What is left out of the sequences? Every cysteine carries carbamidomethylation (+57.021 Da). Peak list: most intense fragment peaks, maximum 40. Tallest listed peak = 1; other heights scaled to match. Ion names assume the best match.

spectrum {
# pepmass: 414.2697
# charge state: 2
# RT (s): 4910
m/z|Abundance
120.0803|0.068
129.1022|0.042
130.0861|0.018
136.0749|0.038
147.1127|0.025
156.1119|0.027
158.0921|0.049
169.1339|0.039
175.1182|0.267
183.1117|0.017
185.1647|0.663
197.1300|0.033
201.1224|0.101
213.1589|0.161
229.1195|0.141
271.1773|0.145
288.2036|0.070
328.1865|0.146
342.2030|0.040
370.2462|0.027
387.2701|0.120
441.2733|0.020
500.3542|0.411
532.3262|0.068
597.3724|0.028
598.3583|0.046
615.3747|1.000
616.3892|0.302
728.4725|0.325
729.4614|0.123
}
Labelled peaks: 158.0921 is y1-NH3, 175.1182 is y1, 185.1647 is a2, 201.1224 is int(LD-CO), 213.1589 is b2, 229.1195 is int(LD), 271.1773 is y2-NH3, 288.2036 is y2, 328.1865 is b3, 342.2030 is int(LDL), 370.2462 is y3-NH3, 387.2701 is y3, 441.2733 is b4, 500.3542 is y4, 597.3724 is y5-H2O, 598.3583 is y5-NH3, 615.3747 is y5, 728.4725 is y6
Peptide: VLDLVLR (0.98)
Modifications: none
Formula: C38H70N10O10
Precursor mass error: -3.4 ppm
Explained intensity: 82%
Cleavages seen: 6 of 6
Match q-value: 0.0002

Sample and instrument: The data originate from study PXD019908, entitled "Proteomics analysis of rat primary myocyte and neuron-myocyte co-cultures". Sample origin: Rattus norvegicus. The proteins were cleaved with trypsin. Analysis was carried out on Q Exactive.